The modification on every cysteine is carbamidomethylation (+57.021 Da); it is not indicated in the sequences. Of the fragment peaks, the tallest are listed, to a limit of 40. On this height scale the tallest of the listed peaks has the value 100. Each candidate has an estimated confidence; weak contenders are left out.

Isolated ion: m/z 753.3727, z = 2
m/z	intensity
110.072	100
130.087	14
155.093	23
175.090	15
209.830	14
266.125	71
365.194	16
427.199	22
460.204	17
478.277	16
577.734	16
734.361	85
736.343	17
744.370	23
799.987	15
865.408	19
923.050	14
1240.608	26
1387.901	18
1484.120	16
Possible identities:
- QHTLIGCMSFGVR (0.60)
- another sequence or form (0.40)
Marked peaks: 110.072 -> imm H; 266.125 -> b2; 478.277 -> y4; 744.370 -> precursor-H2O++; 1240.608 -> y11

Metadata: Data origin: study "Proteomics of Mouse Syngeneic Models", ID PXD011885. Species of origin: Mus musculus. Experimental condition: strain: MC38; tumor type: colorectal cancer; extract: membrane-enriched fraction. The proteins underwent trypsin digestion. Instrument = Q Exactive; fragmentation = HCD.